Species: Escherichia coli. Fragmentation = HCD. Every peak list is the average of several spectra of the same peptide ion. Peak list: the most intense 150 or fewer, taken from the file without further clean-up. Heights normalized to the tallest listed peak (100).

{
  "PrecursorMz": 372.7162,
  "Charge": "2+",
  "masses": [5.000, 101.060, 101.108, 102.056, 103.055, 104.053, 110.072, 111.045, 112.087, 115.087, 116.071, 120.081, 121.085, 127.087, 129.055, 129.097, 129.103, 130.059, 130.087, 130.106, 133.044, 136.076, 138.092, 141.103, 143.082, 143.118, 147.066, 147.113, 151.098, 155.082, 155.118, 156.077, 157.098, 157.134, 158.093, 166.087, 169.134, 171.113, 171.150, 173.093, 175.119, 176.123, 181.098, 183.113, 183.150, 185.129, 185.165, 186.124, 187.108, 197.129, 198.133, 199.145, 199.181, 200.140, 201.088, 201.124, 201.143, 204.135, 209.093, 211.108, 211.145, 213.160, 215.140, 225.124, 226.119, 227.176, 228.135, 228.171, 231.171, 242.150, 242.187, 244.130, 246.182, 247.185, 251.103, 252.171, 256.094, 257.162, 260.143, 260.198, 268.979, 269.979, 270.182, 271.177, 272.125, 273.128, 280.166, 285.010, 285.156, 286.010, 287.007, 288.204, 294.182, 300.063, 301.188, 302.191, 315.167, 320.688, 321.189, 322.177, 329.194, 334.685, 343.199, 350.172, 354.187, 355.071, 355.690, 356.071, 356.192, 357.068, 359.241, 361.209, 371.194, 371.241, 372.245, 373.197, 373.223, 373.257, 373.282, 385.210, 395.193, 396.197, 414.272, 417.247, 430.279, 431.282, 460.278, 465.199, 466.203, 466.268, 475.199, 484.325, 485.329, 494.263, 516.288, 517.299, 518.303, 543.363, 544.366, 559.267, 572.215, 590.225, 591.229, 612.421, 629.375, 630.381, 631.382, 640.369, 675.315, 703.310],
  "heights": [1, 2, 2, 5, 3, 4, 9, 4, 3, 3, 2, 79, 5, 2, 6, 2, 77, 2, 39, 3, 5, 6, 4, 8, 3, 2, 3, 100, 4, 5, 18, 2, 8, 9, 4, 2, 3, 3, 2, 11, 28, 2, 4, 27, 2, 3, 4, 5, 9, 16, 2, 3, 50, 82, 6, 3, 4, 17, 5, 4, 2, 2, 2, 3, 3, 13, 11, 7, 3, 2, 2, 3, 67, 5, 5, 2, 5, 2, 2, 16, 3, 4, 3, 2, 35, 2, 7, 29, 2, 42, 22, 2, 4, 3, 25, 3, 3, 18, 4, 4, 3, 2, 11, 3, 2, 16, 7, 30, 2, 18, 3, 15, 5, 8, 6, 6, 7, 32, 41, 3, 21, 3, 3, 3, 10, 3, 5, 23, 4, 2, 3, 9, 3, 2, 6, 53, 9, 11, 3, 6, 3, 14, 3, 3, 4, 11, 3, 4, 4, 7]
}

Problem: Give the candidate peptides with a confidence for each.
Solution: NLGVDVK (prob. 99%)

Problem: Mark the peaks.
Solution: 101.108 is imm. K | 129.103 is y1-H2O | 130.087 is y1-NH3 | 130.106 is y1-H2O isotope | 147.113 is y1 | 200.140 is a2 | 201.143 is a2 isotope | 211.108 is b2-NH3 | 228.135 is b2 | 228.171 is y2-H2O | 246.182 is y2 | 247.185 is y2 isotope | 257.162 is a3 | 270.182 is internal LGV | 272.125 is internal GVD | 273.128 is internal GVD isotope | 285.156 is b3 | 343.199 is y3-H2O | 361.209 is y3 | 371.194 is internal GVDV | 385.210 is internal LGVD | 460.278 is y4 | 517.299 is y5 | 518.303 is y5 isotope | 630.381 is y6 | 631.382 is y6 isotope

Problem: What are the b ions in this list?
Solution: b2 and b3.

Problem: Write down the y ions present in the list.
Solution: y1, y2, y3, y4, y5 and y6.

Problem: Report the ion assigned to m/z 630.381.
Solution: Ion: y6. m/z: 630.381. Corresponds to the last 6 residues (LGVDVK), charge 1+.